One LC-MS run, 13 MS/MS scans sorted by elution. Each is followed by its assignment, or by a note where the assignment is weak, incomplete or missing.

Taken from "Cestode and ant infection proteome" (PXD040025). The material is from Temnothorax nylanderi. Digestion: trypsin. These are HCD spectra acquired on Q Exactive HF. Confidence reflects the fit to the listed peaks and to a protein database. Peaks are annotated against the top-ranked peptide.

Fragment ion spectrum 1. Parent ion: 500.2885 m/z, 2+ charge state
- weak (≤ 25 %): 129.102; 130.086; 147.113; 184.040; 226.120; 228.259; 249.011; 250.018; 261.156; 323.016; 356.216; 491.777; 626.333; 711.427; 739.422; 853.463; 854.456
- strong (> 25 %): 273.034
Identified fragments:
147.113: y1 +K
261.156: y2 +N
626.333: b5
739.422: b6 +I
853.463: b7 +N
129.102: y1-H2O
130.086: y1-NH3
711.427: a6
491.777: precursor-NH3²⁺
Candidate: LNRQNINK
Match probability: 85%
Error: +0.3 ppm

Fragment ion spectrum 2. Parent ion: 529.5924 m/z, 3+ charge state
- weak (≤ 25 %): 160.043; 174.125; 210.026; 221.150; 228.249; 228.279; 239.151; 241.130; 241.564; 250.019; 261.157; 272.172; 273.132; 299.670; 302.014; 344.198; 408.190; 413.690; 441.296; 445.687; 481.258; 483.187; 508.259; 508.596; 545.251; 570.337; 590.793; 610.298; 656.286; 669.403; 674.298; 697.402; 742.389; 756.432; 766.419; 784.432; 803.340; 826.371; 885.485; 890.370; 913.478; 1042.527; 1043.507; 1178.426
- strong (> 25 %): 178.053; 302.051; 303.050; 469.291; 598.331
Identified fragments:
261.157: y2 +NK
408.190: y3 +M[Oxidation]
545.251: y4 +H
273.132: y4²⁺
674.298: y5 +E
803.340: y6 +E
890.370: y7 +S
445.687: y7²⁺
469.291: b4
598.331: b5 +E
299.670: b5²⁺
697.402: b6 +V
784.432: b7 +S
913.478: b8 +E
1042.527: b9 +E
481.258: y4-CH4SO
241.130: y4-CH4SO²⁺
610.298: y5-CH4SO
656.286: y5-H2O
826.371: y7-CH4SO
413.690: y7-CH4SO²⁺
766.419: b7-H2O
441.296: a4
570.337: a5
669.403: a6
885.485: a8
508.259: precursor-CH4SO³⁺
483.187: int(SEEH)
508.596: precursor-CH4SO³⁺ 13C
Candidate: [Carbamidomethyl]-VRGVEVSEEHM[Oxidation]NK
Match probability: 50%

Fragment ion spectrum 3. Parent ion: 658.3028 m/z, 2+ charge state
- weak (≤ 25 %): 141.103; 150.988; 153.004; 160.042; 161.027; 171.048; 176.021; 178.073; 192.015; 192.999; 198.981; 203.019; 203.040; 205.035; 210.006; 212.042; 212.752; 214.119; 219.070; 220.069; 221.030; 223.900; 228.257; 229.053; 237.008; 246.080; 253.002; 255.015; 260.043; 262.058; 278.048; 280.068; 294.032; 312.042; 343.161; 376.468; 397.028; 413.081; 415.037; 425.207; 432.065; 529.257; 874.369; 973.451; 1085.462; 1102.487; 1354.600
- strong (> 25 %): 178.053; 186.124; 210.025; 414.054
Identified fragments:
874.369: y7
973.451: y8 +V
1102.487: y9 +E
214.119: b2 +[Carbamidomethyl]-GV
343.161: b3 +E
529.257: b5 +VS
1085.462: y9-NH3
186.124: a2
Candidate: [Carbamidomethyl]-GVEVSEEHMNK
Match probability: 30%

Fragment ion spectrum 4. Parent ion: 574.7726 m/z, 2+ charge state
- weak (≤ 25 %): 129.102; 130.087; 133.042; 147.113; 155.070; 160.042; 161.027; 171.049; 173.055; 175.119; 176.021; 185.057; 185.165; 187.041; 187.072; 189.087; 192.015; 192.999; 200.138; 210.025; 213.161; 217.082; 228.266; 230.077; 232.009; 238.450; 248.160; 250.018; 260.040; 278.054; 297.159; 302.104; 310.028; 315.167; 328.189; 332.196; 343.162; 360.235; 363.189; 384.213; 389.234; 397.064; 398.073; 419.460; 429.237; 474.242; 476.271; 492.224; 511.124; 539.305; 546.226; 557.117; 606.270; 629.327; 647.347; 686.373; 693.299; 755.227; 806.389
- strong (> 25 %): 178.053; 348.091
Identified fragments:
147.113: y1 +K
332.196: y3 +NA
492.224: y4 +C[Carbamidomethyl]
606.270: y5 +N
693.299: y6 +S
806.389: y7 +I
173.055: b2 +N[Deamidated]G
230.077: b3 +G
343.162: b4 +L
129.102: y1-H2O
130.087: y1-NH3
200.138: y2-H2O
315.167: y3-NH3
Candidate: N[Deamidated]GGLISNC[Carbamidomethyl]NAK
Match probability: 90%
Error: +1.3 ppm

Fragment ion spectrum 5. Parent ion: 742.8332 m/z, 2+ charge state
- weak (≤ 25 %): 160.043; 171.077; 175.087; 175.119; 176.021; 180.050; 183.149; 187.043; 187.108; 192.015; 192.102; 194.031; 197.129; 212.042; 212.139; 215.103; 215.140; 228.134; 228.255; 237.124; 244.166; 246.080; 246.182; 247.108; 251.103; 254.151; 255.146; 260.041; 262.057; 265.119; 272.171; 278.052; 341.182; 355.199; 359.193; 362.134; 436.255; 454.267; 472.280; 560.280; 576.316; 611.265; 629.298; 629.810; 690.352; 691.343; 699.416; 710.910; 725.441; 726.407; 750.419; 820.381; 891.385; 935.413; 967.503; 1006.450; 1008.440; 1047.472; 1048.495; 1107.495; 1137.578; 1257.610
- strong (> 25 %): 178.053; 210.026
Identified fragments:
244.166: y2 +PK
576.316: y5 +GFQ
691.343: y6 +N[Deamidated]
820.381: y7 +E
935.413: y8 +D
1006.450: y9 +A
1107.495: y10 +T
215.103: b2 +VD
355.199: y3-NH3
187.108: a2
Candidate: VDYTADEN[Deamidated]GFQPK
Match probability: 98%
Error: +3.5 ppm; From protein: Endocuticle structural glycoprotein SgAbd-5-like (LOC112460517, A0A6J1QF70); Position in protein: 86-98

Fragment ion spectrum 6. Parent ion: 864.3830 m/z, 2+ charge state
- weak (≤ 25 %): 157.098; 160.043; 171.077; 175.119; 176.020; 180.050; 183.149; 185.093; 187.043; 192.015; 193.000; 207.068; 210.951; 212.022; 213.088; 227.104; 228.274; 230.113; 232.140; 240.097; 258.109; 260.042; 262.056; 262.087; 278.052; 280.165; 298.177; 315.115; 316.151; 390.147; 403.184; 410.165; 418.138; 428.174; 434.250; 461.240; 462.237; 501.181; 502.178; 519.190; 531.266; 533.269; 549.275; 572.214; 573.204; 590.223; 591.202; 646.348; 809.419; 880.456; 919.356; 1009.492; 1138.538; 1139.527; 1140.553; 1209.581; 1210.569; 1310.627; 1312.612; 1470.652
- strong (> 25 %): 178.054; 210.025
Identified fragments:
175.119: y1 +R
232.140: y2 +G
462.237: y4 +TE
533.269: y5 +A
646.348: y6 +I
809.419: y7 +Y
880.456: y8 +A
1009.492: y9 +E
1138.538: y10 +E
1209.581: y11 +A
1310.627: y12 +T
1470.652: y13 +C[Carbamidomethyl]
258.109: b2 +[Carbamidomethyl]-AE
418.138: b3 +C[Carbamidomethyl]
519.190: b4 +T
590.223: b5 +A
919.356: b8 +EEA
240.097: b2-H2O
501.181: b4-H2O
572.214: b5-H2O
230.113: a2
390.147: a3
262.087: int(C[Carbamidomethyl]T)
Candidate: [Carbamidomethyl]-AEC[Carbamidomethyl]TAEEAYIATEGR
Match probability: 50%
Other possibilities: AE[Carbamidomethyl]C[Carbamidomethyl]TAEEAYIATEGR (20%)
Too few site-determining ions to place the modification firmly.

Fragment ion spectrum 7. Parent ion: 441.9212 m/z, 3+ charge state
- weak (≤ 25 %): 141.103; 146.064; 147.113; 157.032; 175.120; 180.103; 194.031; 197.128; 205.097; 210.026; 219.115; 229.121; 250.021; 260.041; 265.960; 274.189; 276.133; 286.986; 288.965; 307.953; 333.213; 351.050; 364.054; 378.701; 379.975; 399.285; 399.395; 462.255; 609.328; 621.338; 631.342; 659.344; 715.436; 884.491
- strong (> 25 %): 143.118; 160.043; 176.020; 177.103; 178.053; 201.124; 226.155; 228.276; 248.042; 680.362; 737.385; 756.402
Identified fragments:
175.120: y1 +R
274.189: y2 +V
659.344: y6
756.402: y7 +P
378.701: y7²⁺
884.491: y8 +K
229.121: b2 +DI
201.124: a2
Candidate: DILPKPAANEVR selected as M+1
Match probability: 99%

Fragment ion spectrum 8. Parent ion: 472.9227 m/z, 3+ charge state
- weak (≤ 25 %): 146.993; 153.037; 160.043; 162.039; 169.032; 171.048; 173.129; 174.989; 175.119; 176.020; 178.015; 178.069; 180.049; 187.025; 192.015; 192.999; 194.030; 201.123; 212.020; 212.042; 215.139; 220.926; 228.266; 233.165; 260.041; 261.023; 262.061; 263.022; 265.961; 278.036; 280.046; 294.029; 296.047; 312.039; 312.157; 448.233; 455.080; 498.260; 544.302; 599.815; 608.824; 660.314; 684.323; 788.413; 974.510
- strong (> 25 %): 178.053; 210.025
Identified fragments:
175.119: y1 +R
448.233: y3 +C[Carbamidomethyl]I
660.314: y5 +PD
788.413: y6 +K
974.510: y8 +SV
544.302: y9²⁺ +L
608.824: y10²⁺ +E
201.123: b2 +TV
599.815: y10-H2O²⁺
312.157: b3-H2O
173.129: a2
Candidate: TVELSVKPDC[Carbamidomethyl]IR
Match probability: 90%
Error: +1.4 ppm; Cleavage: one end was not made by the enzyme

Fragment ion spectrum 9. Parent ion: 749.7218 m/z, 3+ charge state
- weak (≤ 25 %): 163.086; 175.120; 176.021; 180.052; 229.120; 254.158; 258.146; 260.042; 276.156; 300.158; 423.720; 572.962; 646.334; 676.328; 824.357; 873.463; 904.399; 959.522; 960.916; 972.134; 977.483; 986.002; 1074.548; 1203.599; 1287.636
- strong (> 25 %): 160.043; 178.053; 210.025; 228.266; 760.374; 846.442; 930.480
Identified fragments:
276.156: y2 +EK
676.328: y5 +ERD
846.442: y7 +GI
423.720: y7²⁺
959.522: y8 +L
1074.548: y9 +D
1203.599: y10 +E
254.158: b2 +RP
646.334: b5 +YTQ
760.374: b6 +N
873.463: b7 +L
930.480: b8 +G
1287.636: b11 +LED
986.002: b17²⁺
258.146: y2-H2O
977.483: b17-NH3²⁺
229.120: int(DL)
300.158: int(GLE)
Candidate: RPYTQNLGLEDLGIERDEK selected as M+1
Match probability: 99%

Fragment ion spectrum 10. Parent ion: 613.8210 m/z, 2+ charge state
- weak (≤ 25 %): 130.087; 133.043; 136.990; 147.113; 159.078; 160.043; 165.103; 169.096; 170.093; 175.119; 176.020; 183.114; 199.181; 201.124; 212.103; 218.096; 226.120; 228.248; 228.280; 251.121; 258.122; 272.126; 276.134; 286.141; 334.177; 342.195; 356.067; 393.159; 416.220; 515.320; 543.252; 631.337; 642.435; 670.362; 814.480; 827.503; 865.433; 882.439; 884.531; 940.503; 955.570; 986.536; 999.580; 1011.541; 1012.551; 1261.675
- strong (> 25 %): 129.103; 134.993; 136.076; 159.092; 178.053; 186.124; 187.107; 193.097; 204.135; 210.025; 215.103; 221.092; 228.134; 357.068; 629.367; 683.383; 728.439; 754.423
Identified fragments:
175.119: y1 +R
416.220: y4 +GPS
683.383: y7 +PAV
342.195: y7²⁺
754.423: y8 +A
940.503: y9 +W
1011.541: y10 +A
215.103: b2 +DV
286.141: b3 +A
543.252: b5 +WA
187.107: a2
228.134: int(AVG)
159.092: W immonium
1012.551: y10 13C
Candidate: DVAWAPAVGPSR selected as M+1
Match probability: 99%

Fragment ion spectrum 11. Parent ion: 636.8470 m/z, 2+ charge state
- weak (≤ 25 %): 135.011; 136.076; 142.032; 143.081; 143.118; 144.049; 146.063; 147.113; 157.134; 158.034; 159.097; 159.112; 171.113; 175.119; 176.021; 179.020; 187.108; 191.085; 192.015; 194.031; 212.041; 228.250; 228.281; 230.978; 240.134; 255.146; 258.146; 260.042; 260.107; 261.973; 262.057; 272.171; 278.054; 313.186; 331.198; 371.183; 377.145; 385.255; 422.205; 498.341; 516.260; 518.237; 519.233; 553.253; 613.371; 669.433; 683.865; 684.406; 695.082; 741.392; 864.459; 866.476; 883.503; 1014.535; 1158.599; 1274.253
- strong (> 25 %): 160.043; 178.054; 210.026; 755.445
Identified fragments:
175.119: y1 +R
272.171: y2 +P
385.255: y3 +I
498.341: y4 +I
613.371: y5 +D
684.406: y6 +A
755.445: y7 +A
883.503: y8 +Q
1014.535: y9 +M
1158.599: y11 +GS
171.113: b2 +LG
258.146: b3 +S
255.146: y2-NH3
866.476: y8-NH3
240.134: b3-H2O
143.118: a2
Candidate: LGSMQAADIIPR selected as M+1
Match probability: 99%
From protein: Vitellogenin (DBV15_01195, A0A4S2JB42); Position in protein: 3446-3457

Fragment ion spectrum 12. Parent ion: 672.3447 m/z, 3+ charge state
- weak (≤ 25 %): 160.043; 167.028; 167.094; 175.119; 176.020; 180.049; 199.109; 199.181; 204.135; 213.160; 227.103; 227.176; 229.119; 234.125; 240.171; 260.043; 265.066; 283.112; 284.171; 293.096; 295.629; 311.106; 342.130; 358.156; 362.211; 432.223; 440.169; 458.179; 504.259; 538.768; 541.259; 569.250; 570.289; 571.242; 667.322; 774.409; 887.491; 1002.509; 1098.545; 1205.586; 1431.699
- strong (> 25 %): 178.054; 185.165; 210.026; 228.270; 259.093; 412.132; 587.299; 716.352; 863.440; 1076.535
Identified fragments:
504.259: y3 +H[Carbamidomethyl]YK
667.322: y4 +Y
863.440: y6 +PV
432.223: y6²⁺
1205.586: y10
1431.699: y12 +PE
716.352: y12²⁺
213.160: b2 +LV
185.165: a2
342.130: int(PED)
Candidate: LVEELPEDGGLPVYH[Carbamidomethyl]YK
Match probability: 30%
Other possibilities: LVEELPEDGGLPVYHYK[Carbamidomethyl] (5%)
Too few site-determining ions to place the modification firmly.

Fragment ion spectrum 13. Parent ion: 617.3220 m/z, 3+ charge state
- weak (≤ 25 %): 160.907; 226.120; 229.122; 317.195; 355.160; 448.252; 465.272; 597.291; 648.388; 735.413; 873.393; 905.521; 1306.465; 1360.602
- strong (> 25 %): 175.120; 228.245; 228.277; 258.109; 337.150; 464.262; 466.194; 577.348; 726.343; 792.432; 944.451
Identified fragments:
175.120: y1 +R
317.195: y3 +AA
464.262: y4 +F
577.348: y5 +I
648.388: y6 +A
735.413: y7 +S
792.432: y8 +G
905.521: y9 +L
355.160: b3 +EPQ
597.291: b5 +EI
726.343: b6 +E
873.393: b7 +F
944.451: b8 +A
337.150: b3-H2O
466.194: b4-H2O
226.120: int(PQ)
258.109: int(QE)
Candidate: EPQEIEFALGSAIFAAR selected as M+1
Match probability: 99%